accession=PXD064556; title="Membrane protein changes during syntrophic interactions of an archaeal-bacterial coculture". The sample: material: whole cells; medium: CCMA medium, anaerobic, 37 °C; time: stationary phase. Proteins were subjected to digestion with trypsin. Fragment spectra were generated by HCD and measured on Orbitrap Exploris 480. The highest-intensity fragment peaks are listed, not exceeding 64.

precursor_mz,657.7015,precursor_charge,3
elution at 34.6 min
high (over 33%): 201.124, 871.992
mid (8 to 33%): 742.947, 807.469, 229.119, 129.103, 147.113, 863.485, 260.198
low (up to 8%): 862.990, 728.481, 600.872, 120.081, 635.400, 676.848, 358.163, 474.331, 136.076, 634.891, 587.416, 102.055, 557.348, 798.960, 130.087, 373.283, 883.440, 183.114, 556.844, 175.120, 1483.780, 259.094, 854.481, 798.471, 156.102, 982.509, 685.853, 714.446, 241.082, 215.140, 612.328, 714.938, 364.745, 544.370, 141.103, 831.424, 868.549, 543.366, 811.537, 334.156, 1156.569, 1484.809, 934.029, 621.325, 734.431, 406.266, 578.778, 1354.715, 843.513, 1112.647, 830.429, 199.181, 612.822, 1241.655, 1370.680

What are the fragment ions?
147.11 y1, 260.20 y2, 373.28 y3, 474.33 y4, 587.42 y5, 600.87 y10^2, 742.95 y13^2, 807.47 y14^2, 871.99 y15^2, 229.12 b2, 358.16 b3, 129.10 y1-H2O, 130.09 y1-NH3, 734.43 y13-NH3^2, 798.47 y14-H2O^2, 798.96 y14-NH3^2, 862.99 y15-H2O^2, 201.12 a2, 215.14 int LT, 241.08 int EE-H2O, 259.09 int EE, 102.06 imm E, 863.49 y15-H2O^2 M+1

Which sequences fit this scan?
1) DIEEGNLTREQVLTLLK (99%)